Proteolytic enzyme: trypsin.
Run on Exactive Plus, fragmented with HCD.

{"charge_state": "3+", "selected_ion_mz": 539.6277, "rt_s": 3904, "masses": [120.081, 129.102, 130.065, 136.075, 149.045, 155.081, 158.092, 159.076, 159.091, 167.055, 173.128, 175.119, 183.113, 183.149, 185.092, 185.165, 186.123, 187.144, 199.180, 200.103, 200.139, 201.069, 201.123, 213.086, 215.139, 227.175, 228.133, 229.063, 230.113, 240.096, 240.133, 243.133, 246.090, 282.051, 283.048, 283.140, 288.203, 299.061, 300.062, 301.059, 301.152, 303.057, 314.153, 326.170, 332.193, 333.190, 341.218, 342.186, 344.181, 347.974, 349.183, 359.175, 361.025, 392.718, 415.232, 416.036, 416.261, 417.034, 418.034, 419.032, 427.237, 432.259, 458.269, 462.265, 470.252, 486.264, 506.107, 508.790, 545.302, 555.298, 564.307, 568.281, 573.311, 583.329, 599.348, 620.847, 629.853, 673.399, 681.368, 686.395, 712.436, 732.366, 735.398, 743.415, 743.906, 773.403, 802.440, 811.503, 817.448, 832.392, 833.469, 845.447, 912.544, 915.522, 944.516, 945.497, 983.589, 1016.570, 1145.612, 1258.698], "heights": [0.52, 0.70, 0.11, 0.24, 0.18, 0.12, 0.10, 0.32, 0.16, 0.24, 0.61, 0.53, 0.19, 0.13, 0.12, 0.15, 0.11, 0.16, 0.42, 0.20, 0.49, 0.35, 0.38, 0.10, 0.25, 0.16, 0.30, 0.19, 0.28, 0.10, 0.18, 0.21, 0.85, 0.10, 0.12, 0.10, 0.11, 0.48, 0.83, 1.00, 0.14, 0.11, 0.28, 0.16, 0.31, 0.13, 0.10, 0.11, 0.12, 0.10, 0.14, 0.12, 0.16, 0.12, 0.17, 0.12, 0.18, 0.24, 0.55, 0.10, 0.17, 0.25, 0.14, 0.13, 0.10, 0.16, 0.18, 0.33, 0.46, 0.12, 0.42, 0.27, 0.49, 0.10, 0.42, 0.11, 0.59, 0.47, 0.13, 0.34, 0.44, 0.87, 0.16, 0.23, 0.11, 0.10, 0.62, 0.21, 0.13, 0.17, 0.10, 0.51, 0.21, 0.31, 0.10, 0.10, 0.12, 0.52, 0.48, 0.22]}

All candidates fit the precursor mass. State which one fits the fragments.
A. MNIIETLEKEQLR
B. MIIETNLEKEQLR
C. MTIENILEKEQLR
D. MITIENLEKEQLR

MNIIETLEKEQLR, labeled A. For the b and y ions, the match counts are 18 for A, 9 for B, 9 for C and 9 for D.

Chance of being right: 0.99
Peaks accounted for: 158.092 is y1-NH3+, 175.119 is y1+, 229.063 is b2-NH3+, 246.090 is b2+, 288.203 is y2+, 326.170 is int(IET-H2O), 341.218 is int(NII), 344.181 is int(IET), 359.175 is b3+, 392.718 is y6-H2O++, 416.261 is y3+, 458.269 is y7++, 508.790 is y8++, 545.302 is y4+, 564.307 is y9-H2O++, 573.311 is y9++, 620.847 is y10-H2O++, 629.853 is y10++, 673.399 is y5+, 686.395 is y11++, 743.415 is y12++, 802.440 is y6+, 915.522 is y7+, 1016.570 is y8+, 1145.612 is y9+, 1258.698 is y10+